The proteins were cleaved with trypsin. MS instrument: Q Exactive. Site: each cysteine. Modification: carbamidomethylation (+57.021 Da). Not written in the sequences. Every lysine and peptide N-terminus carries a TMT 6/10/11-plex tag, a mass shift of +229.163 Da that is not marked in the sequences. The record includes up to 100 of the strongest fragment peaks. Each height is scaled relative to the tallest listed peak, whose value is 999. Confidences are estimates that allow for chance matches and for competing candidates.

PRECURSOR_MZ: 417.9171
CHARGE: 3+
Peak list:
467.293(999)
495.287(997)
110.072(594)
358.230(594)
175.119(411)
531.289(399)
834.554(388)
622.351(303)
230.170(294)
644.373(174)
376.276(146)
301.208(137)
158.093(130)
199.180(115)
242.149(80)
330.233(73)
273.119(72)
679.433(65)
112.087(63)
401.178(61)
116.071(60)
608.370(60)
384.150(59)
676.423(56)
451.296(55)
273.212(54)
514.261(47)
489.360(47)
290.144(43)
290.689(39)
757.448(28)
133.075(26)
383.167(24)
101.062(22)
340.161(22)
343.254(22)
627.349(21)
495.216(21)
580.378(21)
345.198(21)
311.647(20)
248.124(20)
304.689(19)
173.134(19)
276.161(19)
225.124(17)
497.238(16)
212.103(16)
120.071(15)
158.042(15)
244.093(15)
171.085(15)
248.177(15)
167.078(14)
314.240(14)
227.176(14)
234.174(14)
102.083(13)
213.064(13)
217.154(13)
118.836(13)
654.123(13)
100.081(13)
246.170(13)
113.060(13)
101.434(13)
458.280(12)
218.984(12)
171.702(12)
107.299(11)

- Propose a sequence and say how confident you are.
  AGHLILQDR
Est. probability: 99%
Could also be: n/a

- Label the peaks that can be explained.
  110.07: imm(H), 112.09: imm(R-NH3), 158.09: y1-NH3, 175.12: y1, 199.18: LI-CO internal, 227.18: LI internal, 230.17: whole tag, 242.15: LQ internal, 244.09: QD internal, 273.12: y2-NH3, 273.21: a1, 290.14: y2, 301.21: b1, 304.69: b4 2+, 330.23: a2, 358.23: b2, 401.18: y3-NH3, 467.29: a3, 495.29: b3, 514.26: y4-NH3, 531.29: y4, 580.38: a4, 608.37: b4, 627.35: y5-NH3, 644.37: y5, 757.45: y6

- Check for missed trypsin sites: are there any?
  Missed sites: 0.

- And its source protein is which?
  28S rRNA (cytosine-C(5))-methyltransferase (NSUN5, Q96P11), residues 205 to 213 (shared; other genes: 1).

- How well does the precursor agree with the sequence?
  Referenced to the computed m/z of 417.9172, the error is -0.3 ppm.